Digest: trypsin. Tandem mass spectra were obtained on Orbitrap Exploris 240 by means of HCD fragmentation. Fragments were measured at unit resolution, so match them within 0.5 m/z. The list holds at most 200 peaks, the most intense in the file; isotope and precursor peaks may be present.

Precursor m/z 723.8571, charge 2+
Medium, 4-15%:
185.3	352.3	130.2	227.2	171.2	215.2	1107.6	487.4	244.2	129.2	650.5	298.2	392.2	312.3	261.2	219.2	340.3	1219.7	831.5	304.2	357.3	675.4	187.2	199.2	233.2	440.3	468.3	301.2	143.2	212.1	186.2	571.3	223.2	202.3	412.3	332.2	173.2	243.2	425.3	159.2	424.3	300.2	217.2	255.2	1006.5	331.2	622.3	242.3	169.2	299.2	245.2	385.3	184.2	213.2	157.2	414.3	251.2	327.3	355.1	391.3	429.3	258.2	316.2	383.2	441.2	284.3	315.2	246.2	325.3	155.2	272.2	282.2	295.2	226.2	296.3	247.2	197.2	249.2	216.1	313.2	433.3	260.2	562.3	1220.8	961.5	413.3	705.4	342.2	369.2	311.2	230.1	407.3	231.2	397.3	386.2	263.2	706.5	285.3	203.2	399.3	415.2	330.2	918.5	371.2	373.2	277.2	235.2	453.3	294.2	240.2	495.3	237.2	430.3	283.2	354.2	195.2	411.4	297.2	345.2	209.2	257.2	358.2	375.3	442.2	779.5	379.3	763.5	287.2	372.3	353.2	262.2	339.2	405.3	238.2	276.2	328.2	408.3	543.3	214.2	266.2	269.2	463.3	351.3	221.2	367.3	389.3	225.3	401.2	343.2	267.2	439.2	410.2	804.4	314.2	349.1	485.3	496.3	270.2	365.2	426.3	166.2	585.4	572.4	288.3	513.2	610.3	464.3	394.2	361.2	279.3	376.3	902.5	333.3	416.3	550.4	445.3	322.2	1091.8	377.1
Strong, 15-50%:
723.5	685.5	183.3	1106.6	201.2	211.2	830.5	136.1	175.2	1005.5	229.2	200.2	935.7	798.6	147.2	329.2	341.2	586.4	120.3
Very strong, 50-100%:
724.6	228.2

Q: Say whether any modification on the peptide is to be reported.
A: No.

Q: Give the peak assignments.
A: y(1) +R 175.2, y(2) +E 304.2, y(3) +E 433.3, y(4) +E 562.3, y(5) +L 675.4, y(6) +E 804.4, y(7) +N 918.5, y(8) +S 1005.5, y(9) +T 1106.6, y(10) +I 1219.7, b(2) +LN 228.2, b(3) +I 341.2, y(1)-H2O 157.2, b(2)-NH3 211.2, b(4)-H2O 424.3, b(4)-NH3 425.3, a(2) 200.2, a(4) 414.3, y(8) isotope 1006.5, y(9) isotope 1107.6, y(10) isotope 1220.8

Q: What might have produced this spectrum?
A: {"LNITSNELEEER": 0.99}